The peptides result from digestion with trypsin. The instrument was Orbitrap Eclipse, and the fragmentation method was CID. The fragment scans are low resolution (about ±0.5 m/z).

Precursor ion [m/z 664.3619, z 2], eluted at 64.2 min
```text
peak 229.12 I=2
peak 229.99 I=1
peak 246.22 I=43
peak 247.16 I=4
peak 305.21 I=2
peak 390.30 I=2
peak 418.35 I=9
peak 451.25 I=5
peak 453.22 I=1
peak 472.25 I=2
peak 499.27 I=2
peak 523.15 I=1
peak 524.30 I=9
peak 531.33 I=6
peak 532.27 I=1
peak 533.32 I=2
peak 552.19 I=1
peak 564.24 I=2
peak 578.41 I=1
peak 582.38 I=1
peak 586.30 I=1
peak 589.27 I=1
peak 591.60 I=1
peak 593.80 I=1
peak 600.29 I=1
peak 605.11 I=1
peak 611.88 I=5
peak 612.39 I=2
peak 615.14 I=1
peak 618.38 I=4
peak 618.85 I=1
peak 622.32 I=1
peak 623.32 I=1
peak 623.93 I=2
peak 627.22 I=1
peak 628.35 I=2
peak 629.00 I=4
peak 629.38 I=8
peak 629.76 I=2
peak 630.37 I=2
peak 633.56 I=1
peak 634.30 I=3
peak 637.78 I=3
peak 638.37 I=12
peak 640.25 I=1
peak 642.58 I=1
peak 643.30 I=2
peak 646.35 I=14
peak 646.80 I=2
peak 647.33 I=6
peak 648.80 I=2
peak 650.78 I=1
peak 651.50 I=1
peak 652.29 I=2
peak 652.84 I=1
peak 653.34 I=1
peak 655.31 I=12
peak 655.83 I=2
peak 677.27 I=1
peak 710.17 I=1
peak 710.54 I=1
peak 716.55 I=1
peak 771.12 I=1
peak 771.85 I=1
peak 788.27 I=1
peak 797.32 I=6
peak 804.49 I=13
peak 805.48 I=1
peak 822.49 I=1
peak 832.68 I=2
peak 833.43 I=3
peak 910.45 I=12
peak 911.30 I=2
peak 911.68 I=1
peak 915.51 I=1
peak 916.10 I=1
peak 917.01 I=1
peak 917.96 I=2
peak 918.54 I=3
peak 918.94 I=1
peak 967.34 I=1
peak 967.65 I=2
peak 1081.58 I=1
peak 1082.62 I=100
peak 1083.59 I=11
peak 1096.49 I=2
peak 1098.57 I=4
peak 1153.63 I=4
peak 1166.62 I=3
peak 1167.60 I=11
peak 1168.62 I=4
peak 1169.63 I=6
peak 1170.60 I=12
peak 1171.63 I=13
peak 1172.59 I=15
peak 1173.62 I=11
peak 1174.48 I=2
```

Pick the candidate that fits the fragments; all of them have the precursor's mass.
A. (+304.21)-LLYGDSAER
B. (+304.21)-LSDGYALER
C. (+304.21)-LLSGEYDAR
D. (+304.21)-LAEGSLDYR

C ((+304.21)-LLSGEYDAR). Looking at matched b and y ions, we get 6 for A, 6 for B, 13 for C and 7 for D.

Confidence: confident, 99%
Labelled peaks: b7 (1082.62); y2 (246.22); b5 (804.49); y8 (910.45); p-18^2 (655.31); b7 isotope (1083.59); b1 (418.35); y4 (524.30); y7 (797.32); b2 (531.33); b8 (1153.63); b3 (618.38); y2-17 (229.12); a1 (390.30); y8 isotope (911.30); b5 isotope (805.48); b2 isotope (532.27)